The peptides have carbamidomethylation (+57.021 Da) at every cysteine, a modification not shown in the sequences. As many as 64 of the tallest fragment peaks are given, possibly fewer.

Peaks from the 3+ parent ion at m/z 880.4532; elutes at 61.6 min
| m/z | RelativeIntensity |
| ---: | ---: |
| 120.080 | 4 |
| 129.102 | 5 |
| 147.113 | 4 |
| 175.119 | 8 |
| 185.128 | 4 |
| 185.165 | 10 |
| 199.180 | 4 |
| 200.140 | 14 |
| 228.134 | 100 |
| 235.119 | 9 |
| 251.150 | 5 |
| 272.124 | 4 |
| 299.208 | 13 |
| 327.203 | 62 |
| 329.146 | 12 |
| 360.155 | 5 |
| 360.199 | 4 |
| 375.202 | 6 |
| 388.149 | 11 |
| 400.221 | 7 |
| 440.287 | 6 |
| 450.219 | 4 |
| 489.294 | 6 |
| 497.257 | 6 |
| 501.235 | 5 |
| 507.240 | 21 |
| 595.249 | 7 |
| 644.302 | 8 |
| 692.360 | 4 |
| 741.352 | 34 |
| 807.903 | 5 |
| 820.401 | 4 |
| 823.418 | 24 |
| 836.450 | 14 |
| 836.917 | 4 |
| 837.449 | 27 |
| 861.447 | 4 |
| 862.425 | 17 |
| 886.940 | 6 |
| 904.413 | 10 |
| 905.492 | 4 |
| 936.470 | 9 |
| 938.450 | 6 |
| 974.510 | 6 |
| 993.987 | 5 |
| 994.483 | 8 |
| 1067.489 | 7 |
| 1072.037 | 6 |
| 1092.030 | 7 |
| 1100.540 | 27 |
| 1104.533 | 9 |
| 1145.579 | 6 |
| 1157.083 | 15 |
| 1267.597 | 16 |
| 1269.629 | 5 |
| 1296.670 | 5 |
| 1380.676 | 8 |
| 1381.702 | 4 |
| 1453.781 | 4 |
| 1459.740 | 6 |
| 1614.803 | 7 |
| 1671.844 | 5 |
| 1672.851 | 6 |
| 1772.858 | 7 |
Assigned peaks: 147.113 (y(1) +K); 450.219 (y(4) +STD); 507.240 (y(5) +G); 644.302 (y(6) +H); 741.352 (y(7) +P); 904.413 (y(8) +Y); 1104.533 (y(10) +SI); 1267.597 (y(11) +Y); 1380.676 (y(12) +L); 1614.803 (y(14) +PH); 807.903 (y(14)(2+)); 1772.858 (y(16) +TG); 886.940 (y(16)(2+)); 936.470 (y(17)(2+) +V); 993.987 (y(18)(2+) +D); 1072.037 (y(20)(2+) +GV); 1100.540 (y(21)(2+) +G); 1157.083 (y(22)(2+) +L); 228.134 (b(2) +(carb)-AL); 327.203 (b(3) +V); 440.287 (b(4) +L); 129.102 (y(1)-18); 1092.030 (y(21)-17(2+)); 200.140 (a(2)); 299.208 (a(3)); 235.119 (int(PH)); 251.150 (int(HL)); 272.124 (int(GVD)); 329.146 (int(GGVD)); 595.249 (int(PHGSTD)); 994.483 (y(18)(2+)+i)
Putative IDs:
- (carb)-ALVLGGVDVTGPHLYSIYPHGSTDK (prob. 0.99)
Mods: carbamylation on the N-terminus | Molecular formula: C119H183N31O37 | Calculated monoisotopic mass: 2638.3391 Da | Precursor error: -0.5 ppm | Protein match: Proteasome subunit beta type-7 (PSMB7, Q99436) | Taxon: Homo sapiens | Measured neutral mass: 2638.338 Da | Order not shown by the fragments: A1-L2, G6-V7, T10-G11, P12-H13, S16-I17, S22-D24

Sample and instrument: Taxonomy: Homo sapiens. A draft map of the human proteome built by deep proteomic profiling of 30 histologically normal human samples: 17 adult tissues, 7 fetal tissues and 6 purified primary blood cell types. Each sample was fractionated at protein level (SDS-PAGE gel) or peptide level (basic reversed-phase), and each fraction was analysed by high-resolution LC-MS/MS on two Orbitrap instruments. The peptide ions were fragmented by HCD.